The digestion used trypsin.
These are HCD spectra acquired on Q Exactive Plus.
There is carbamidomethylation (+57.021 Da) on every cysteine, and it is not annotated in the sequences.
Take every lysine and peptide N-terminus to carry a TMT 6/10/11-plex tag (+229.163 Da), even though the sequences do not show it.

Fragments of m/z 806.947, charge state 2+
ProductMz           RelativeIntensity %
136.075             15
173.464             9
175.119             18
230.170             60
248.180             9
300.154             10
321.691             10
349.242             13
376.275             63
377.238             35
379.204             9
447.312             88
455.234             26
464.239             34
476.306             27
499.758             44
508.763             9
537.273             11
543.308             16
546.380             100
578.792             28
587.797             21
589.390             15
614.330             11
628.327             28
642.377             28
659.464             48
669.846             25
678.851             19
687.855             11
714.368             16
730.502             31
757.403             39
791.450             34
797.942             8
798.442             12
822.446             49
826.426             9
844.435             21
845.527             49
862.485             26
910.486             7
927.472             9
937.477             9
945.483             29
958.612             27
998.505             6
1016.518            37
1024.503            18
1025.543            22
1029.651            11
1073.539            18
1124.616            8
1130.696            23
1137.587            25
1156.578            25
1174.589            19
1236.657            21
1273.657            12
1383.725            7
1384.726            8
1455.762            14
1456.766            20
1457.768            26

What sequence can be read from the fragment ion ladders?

From precursor m/z 806.947 and charge 2+, the neutral mass comes to 1611.879 Da.

The y ladder begins at 19.018 (water plus a proton) and is read from the C-terminus:
y1 175.119: +156.101 = R
y? 822.446: +647.327 = an open gap
y? 937.477: +115.031 = D
y? 1024.503: +87.026 = S
y? 1137.587: +113.084 = L/I
y? 1236.657: +99.070 = V
From the end of the y ladder to the whole peptide (MH+): 376.23 = F with the terminal +229.16

b ladder, starting at 1.007 for a proton, read from the N-terminus:
b1 377.238: +376.231 = F with the terminal +229.16
b2 476.306: +99.068 = V
b3 589.390: +113.084 = L/I
b5 791.450: +202.060 = tentatively A + M, or D + S, order unknown
b6 862.485: +71.035 = A
b7 1025.543: +163.058 = Y
b8 1124.616: +99.073 = V

Across the two ladders, b 1124.616 to the complement of y 175.119: 314.16 = an open gap

These steps get as far as FVLSDAYV<gap 314.16>R, leaving the gaps open. L is written for L/I.

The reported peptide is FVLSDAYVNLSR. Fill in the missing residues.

- NLS: calculated 314.159, observed 314.16
Its calculated mass is 1611.882 Da, and the precursor gives 1611.879.

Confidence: very strong, 99%
Peak annotations:
* 230.170 = cleaved tag
* 822.446 = y7
* 377.238 = b1
* 791.450 = b5
* 476.306 = b2
* 862.485 = b6
* 1137.587 = y10
* 1025.543 = b7
* 1236.657 = y11
* 175.119 = y1
* 1024.503 = y9
* 136.075 = Imm-Y
* 589.390 = b3
* 349.242 = a1
* 798.442 = precursor-H2O(2+) M+1
* 937.477 = y8
* 797.942 = precursor-H2O(2+)
* 1124.616 = b8